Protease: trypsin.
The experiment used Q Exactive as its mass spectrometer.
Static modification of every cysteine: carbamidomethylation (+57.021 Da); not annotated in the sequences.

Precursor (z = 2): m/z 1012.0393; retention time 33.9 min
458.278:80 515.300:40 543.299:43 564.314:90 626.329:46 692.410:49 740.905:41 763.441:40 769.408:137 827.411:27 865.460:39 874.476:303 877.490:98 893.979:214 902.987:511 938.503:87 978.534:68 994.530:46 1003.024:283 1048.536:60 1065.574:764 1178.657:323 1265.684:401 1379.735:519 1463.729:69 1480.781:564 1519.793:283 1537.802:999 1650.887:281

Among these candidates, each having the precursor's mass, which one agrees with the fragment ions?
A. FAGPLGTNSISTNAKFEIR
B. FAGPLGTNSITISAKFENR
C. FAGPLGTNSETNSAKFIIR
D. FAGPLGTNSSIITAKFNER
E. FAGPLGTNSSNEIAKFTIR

A, namely FAGPLGTNSISTNAKFEIR. b and y ions matched: 18 for A, 13 for B, 12 for C, 14 for D and 12 for E.

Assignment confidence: 99%
Labelled peaks: 515.300 [a6]; 543.299 [b6]; 564.314 [y4]; 626.329 [b7-H2O]; 692.410 [y5]; 740.905 [y13²⁺]; 763.441 [y6]; 769.408 [y14²⁺]; 827.411 [b9-H2O]; 865.460 [y16-H2O²⁺]; 874.476 [y16²⁺]; 877.490 [y7]; 893.979 [y17-H2O²⁺]; 902.987 [y17²⁺]; 938.503 [y18²⁺]; 978.534 [y8]; 1003.024 [parent-H2O²⁺]; 1048.536 [y9-NH3]; 1065.574 [y9]; 1178.657 [y10]; 1265.684 [y11]; 1379.735 [y12]; 1480.781 [y13]; 1519.793 [y14-H2O]; 1537.802 [y14]; 1650.887 [y15]